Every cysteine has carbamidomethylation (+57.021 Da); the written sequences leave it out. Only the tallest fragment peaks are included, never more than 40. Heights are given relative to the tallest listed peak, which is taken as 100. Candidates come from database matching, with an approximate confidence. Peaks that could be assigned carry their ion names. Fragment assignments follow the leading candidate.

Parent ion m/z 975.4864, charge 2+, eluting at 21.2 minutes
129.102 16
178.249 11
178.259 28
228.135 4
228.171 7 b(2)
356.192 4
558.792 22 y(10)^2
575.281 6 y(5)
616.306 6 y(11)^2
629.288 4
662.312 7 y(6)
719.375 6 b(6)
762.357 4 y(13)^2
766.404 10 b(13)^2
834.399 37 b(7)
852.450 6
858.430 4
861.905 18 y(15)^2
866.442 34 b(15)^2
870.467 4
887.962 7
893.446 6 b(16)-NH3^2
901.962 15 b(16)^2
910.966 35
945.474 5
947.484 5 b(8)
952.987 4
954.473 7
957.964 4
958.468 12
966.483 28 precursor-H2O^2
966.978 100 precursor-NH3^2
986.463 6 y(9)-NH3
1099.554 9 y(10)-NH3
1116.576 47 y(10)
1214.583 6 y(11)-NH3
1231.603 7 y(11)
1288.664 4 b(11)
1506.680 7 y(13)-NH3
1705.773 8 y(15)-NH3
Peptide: VKAQYEDIANRSRAEAE (0.98)
Mods: none | Chemical formula: C81H132N26O30 | Precursor error: -1.0 ppm | Matched intensity: 72% | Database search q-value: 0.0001 | Neutral mass: 1948.958 Da | Stretches of unproven order: V1-K2, A3-Q4, Y5-E6, A9-R11, A14-E15

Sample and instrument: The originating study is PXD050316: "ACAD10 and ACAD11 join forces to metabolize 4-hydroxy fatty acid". The analysed material came from Homo sapiens. Sample conditions: material: cell lysate affinity pull-down; extract: anti-HA pull-down. Enzymatic digestion was performed using Glu-C. How were the spectra acquired? On Orbitrap Fusion Lumos, using HCD.